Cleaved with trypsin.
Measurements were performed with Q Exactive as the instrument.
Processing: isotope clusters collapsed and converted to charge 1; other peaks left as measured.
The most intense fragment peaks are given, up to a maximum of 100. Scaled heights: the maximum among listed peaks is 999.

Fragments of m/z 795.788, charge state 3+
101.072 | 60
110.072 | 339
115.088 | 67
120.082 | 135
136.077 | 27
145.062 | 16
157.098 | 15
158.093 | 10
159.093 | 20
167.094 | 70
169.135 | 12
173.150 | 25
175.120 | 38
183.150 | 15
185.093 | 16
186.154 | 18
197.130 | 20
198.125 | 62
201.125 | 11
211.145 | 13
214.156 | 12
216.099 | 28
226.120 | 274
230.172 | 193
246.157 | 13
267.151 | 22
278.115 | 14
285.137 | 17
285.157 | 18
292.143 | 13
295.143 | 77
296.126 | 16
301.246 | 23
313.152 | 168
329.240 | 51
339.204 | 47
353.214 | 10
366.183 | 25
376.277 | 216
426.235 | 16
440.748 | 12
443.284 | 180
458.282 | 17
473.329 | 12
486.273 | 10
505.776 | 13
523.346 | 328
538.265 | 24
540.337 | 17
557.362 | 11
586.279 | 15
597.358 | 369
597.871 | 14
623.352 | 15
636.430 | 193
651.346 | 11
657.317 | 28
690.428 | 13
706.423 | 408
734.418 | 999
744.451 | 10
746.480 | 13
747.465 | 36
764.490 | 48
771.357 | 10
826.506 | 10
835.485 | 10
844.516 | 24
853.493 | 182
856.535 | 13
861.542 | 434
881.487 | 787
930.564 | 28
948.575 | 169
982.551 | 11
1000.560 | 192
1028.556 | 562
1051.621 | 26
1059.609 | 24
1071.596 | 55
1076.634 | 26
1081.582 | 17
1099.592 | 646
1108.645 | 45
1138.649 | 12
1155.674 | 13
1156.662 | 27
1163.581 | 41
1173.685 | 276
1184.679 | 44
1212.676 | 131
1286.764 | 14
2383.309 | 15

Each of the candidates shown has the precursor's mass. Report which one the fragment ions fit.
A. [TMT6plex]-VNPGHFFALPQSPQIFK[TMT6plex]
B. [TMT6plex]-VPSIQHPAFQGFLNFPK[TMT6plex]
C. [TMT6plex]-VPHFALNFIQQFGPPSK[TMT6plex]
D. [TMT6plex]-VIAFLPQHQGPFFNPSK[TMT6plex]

Candidate A.

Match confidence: firm
Peak assignments: 376.277 (y1), 523.346 (y2), 636.430 (y3), 764.490 (y4), 861.542 (y5), 948.575 (y6), 1076.634 (y7), 1173.685 (y8), 1286.764 (y9), 329.240 (b1), 443.284 (b2), 540.337 (b3), 597.358 (b4), 734.418 (b5), 881.487 (b6), 1028.556 (b7), 1099.592 (b8), 1212.676 (b9), 746.480 (y4-H2O), 747.465 (y4-NH3), 844.516 (y5-NH3), 930.564 (y6-H2O), 1059.609 (y7-NH3), 1155.674 (y8-H2O), 1156.662 (y8-NH3), 505.776 (b7-H2O^2), 1081.582 (b8-H2O), 301.246 (a1), 706.423 (a5), 853.493 (a6), 1000.560 (a7), 1071.596 (a8), 1184.679 (a9), 157.098 (int. SP-CO), 183.150 (int. LP-CO), 185.093 (int. SP), 198.125 (int. PQ-CO), 211.145 (int. LP), 216.099 (int. QS), 226.120 (int. PQ), 267.151 (int. FF-CO), 285.137 (int. HF), 292.143 (int. PGH), 295.143 (int. FF), 313.152 (int. PQS), 339.204 (int. LPQ), 366.183 (int. FFA), 426.235 (int. LPQS), 486.273 (int. PQIF), 538.265 (int. PQSPQ), 586.279 (int. PGHFF), 651.346 (int. PQSPQI), 657.317 (int. PGHFFA), 101.072 (Imm-Q), 110.072 (Imm-H), 120.082 (Imm-F), 230.172 (intact tag)